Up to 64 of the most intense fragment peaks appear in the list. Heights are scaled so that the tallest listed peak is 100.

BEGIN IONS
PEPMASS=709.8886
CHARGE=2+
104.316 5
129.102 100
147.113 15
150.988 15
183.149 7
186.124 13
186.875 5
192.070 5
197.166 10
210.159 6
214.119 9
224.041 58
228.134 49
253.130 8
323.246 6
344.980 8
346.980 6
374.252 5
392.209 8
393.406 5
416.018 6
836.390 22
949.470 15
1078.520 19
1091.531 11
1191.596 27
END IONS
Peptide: KVIELSMDEARK - confident, 99%
Calculated monoisotopic mass: 1417.7599 Da; Matched intensity: 49%; From protein: Negative regulator of genetic competence ClpC/MecB (clpC, P37571); Taxon: Bacillus subtilis; Observed mass: 1417.763 Da; Order not fixed by the main ion series: K1-V2, S6-E9, A10-R11
Annotation: y1 at 147.113; y3 at 374.252; y7 at 836.390; y8 at 949.470; y9 at 1078.520; y10 at 1191.596; y1-H2O at 129.102; b2-H2O at 210.159; b3-H2O at 323.246

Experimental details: The sample was obtained from Bacillus subtilis subsp. subtilis str. 168. Recorded for this sample: strain: 168. The peptides come from proteins digested with trypsin. Instrument for these spectra: Q Exactive.